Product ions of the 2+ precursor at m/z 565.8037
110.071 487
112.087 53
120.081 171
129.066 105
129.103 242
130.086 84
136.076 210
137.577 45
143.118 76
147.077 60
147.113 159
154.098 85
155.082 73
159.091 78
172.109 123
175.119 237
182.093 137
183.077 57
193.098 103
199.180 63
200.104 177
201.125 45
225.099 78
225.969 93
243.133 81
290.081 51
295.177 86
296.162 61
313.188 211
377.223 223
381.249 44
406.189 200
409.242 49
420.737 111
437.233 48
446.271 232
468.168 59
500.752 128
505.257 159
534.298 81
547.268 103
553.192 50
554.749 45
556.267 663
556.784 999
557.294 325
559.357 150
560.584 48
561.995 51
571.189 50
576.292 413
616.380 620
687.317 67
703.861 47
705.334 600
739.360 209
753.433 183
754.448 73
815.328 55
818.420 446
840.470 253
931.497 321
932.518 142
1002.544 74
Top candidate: QALLEAVAC[Carbamidomethyl]R (0.99)
Chemical formula: C47H83N15O15S | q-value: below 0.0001 | Measured neutral mass: 1129.593 Da
Identified fragments: 112.087: Imm-R-NH3 | 172.109: a2 | 175.119: y1 | 182.093: b2-H2O | 183.077: b2-NH3 | 200.104: b2 | 295.177: b3-H2O | 296.162: b3-NH3 | 313.188: b3 | 406.189: y3 | 409.242: b4-NH3 | 505.257: y4 | 557.294: p-NH3(2+) | 576.292: y5 | 687.317: y6-H2O | 705.334: y6 | 818.420: y7 | 931.497: y8 | 1002.544: y9

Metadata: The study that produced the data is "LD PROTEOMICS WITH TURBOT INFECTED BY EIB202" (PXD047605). The sample under study is from Scophthalmus maximus. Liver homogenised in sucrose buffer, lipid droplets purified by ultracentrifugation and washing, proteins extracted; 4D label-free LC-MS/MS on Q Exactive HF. Proteolysis: trypsin. The mass spectrometer used was Q Exactive HF, with HCD as the fragmentation method.